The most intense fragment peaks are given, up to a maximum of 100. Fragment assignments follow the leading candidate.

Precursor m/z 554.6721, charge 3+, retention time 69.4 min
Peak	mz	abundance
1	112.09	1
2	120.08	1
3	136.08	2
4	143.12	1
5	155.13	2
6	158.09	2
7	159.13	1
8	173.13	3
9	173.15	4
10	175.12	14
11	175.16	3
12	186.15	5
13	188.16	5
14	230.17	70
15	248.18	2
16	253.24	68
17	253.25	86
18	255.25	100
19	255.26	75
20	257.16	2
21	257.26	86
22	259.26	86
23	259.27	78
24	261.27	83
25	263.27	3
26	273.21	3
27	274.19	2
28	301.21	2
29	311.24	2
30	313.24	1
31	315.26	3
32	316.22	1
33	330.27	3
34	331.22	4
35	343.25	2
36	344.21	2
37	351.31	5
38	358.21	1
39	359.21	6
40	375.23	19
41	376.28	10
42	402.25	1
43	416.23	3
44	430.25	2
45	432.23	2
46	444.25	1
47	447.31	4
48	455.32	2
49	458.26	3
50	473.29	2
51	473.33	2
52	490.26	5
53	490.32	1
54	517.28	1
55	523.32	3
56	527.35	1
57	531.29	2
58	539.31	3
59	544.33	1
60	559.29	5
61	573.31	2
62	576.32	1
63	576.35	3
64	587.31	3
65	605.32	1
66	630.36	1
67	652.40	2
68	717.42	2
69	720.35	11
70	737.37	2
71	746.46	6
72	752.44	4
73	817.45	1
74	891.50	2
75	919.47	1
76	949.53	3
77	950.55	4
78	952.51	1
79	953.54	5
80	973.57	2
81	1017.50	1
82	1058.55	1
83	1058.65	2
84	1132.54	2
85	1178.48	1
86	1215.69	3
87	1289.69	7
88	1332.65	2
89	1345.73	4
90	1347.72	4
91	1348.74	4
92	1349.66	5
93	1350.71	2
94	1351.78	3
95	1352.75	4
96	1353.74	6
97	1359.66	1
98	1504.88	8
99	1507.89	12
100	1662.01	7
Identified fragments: 376.28 [y1], 447.31 [y2], 576.35 [y3], 746.46 [y5], 652.40 [y8++], 359.21 [b1], 430.25 [b2], 559.29 [b3], 973.57 [b5], 1215.69 [b7], 331.22 [a1], 402.25 [a2], 531.29 [a3], 1662.01 [precursor], 230.17 [tag ion]
Proposed sequence: (+229.16)-EAEK(+229.16)GLEAK(+229.16) - 0.90
Precursor error: -1.4 ppm
Explained intensity: 12%
Organism: Mytilus galloprovincialis
Residues the ladder does not order: none

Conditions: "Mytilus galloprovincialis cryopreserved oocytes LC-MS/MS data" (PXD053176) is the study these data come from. The sample derives from Mytilus galloprovincialis. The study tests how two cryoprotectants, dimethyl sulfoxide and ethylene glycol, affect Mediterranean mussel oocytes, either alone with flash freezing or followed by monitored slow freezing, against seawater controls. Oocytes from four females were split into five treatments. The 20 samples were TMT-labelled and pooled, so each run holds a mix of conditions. Conditions of this sample: material: oocytes; multiplexed conditions: seawater control, DMSO 1.5 M, ethylene glycol 1.5 M, each cryoprotectant with flash freezing or monitored slow freezing; fraction: 3. The peptides result from digestion with trypsin. Acquisition instrument: LTQ Orbitrap Elite.